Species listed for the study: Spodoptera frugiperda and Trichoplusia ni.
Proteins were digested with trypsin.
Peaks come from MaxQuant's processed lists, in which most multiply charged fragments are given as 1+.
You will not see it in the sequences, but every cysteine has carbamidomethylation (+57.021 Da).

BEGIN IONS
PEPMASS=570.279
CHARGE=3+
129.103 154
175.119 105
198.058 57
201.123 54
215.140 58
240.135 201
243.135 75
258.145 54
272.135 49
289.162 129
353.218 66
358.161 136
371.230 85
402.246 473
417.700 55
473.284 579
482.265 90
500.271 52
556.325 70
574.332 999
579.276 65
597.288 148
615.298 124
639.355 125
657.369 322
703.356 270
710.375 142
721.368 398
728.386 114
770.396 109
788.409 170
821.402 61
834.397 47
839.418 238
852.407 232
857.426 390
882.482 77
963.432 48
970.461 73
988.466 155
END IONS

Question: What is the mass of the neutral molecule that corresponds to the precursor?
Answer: 1707.815 Da, calculated as (m/z − 1.00728) × 3.

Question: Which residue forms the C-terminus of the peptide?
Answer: R, that is, arginine.

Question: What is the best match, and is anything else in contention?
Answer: EKLEDLEMM(ox)TALNR [0.99]

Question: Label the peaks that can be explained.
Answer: {"175.119": "y(1)", "215.140": "int. LE-CO", "240.135": "b(2)-H2O", "243.135": "int. LE", "258.145": "b(2)", "272.135": "y(2)-NH3", "289.162": "y(2)", "353.218": "b(3)-H2O", "358.161": "int. LED", "371.230": "b(3)", "402.246": "y(3)", "417.700": "y(7)-H2O²⁺", "473.284": "y(4)", "482.265": "b(4)-H2O", "500.271": "b(4)", "556.325": "y(5)-H2O", "574.332": "y(5)", "597.288": "b(5)-H2O", "615.298": "b(5)", "657.369": "y(6)-CH4SO", "703.356": "y(6)-H2O", "710.375": "b(6)-H2O", "721.368": "y(6)", "728.386": "b(6)", "788.409": "y(7)-CH4SO", "834.397": "y(7)-H2O", "839.418": "b(7)-H2O", "852.407": "y(7)", "857.426": "b(7)", "963.432": "y(8)-H2O", "970.461": "b(8)-H2O", "988.466": "b(8)"}

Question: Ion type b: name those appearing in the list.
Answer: b2, b3, b4, b5, b6, b7 and b8.

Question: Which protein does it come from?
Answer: Zinc transporter ZIP11 (LOC118272407, A0A9R0D8V6, Spodoptera frugiperda), residues 124 to 137; it is shared, with other genes numbering 3.

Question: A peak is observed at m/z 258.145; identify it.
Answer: The peak at m/z 258.145 is b(2): the first 2 residues (EK), charge 1+.